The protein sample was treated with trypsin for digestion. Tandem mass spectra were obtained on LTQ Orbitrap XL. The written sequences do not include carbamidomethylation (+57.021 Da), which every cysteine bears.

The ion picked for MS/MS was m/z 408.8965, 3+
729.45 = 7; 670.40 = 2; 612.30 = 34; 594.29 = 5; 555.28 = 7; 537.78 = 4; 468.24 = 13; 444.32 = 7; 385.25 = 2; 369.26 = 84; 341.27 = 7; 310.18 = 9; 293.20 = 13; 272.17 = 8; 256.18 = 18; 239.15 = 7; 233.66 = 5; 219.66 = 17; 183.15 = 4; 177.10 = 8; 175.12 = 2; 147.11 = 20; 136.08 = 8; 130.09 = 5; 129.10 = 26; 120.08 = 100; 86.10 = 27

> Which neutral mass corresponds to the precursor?
In daltons, 1223.668, from (m/z − 1.00728) × 3.

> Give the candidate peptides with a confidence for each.
1. VRIPFGSGTYK [99%]

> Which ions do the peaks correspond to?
{"86.10": "imm(L/I)", "120.08": "b2-NH3++", "129.10": "y1-H2O", "130.09": "y1-NH3", "136.08": "imm(Y)", "147.11": "y1", "233.66": "b4++", "239.15": "b2-NH3", "256.18": "b2", "310.18": "y2", "341.27": "a3", "369.26": "b3", "468.24": "y4", "555.28": "y5", "594.29": "y6-H2O", "612.30": "y6", "670.40": "b6"}

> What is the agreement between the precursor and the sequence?
The expected m/z is 408.8960, making the error +1.2 ppm.

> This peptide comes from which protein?
Protein OrfX2/OrfX3/P47 domain-containing protein (PP_2006, Q88LC9), residues 125 to 135.